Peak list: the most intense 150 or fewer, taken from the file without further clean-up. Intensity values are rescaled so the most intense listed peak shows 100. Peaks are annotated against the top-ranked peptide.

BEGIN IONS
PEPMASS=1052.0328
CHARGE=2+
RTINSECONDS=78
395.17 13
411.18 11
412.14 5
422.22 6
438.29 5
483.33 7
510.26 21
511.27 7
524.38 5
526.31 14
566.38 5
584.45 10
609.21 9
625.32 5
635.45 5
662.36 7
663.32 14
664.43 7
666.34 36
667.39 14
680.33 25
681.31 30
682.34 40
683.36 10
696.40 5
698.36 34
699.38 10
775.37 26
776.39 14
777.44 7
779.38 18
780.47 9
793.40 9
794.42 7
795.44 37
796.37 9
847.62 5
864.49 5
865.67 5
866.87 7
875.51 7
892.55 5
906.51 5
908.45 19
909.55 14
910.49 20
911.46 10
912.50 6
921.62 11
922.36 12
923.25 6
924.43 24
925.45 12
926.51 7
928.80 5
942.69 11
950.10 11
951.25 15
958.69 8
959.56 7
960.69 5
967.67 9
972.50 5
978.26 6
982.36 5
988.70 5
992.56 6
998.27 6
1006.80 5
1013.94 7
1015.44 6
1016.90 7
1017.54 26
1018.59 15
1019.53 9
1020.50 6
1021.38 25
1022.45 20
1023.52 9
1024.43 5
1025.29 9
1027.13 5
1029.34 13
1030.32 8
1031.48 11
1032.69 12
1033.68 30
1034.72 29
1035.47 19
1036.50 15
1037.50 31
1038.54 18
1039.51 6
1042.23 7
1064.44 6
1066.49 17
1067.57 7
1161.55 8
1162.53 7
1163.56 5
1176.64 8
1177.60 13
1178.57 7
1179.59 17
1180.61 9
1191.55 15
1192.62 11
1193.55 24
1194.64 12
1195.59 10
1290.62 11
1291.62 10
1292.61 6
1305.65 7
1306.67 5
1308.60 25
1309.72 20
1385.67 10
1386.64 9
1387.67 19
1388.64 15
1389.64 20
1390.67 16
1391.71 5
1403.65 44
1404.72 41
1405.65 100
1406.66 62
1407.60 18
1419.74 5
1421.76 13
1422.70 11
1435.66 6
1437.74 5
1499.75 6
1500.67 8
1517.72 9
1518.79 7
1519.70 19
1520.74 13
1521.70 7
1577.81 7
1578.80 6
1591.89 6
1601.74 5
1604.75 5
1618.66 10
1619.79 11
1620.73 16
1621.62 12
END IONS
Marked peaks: nothing assigned
Call: not identified
Observed mass: 2102.051 Da

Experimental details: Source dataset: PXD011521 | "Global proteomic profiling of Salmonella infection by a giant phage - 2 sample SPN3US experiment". Digestion: trypsin. Data were collected on LTQ Orbitrap Velos. Fragments were measured at unit resolution, so match them within 0.5 m/z.